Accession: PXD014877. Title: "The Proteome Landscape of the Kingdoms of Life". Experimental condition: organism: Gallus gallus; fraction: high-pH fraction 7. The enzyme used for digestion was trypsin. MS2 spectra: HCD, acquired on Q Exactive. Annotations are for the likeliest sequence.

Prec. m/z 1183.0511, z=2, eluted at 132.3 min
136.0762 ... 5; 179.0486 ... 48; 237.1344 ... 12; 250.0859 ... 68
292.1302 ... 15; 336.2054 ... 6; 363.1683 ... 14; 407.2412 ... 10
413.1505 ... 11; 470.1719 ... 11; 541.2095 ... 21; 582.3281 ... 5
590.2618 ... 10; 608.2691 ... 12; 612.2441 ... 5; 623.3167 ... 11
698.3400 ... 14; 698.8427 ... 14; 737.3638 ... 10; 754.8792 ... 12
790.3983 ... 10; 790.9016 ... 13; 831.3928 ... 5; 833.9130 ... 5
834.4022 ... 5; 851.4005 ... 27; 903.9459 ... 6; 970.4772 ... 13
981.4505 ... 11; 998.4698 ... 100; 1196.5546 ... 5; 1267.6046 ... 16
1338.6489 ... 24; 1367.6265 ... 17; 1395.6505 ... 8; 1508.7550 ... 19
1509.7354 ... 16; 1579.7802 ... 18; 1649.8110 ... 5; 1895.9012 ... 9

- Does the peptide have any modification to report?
  Yes. The peptide carries the following: carbamidomethylation on C24.

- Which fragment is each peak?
  136.0762 imm Y, 179.0486 y1, 237.1344 b2, 250.0859 y2, 292.1302 int AGY, 336.2054 b3, 363.1683 int AAGY, 407.2412 b4, 413.1505 y3, 470.1719 y4, 541.2095 y5, 612.2441 y6, 623.3167 b6, 698.3400 b14^2+, 698.8427 b14^2+ iso1, 737.3638 b7, 754.8792 b15^2+, 790.3983 b16^2+, 790.9016 b16^2+ iso1, 833.9130 b17^2+, 851.4005 b8, 903.9459 b19-H2O^2+, 970.4772 a9, 981.4505 b9-NH3, 998.4698 b9, 1196.5546 b11, 1267.6046 b12, 1338.6489 b13, 1367.6265 y15, 1395.6505 b14, 1508.7550 b15, 1579.7802 b16, 1649.8110 b17-NH3, 1895.9012 b20

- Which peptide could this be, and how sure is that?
  VHVASENNFPTAAGLASSAAGYAC[+57.0215] (almost certain)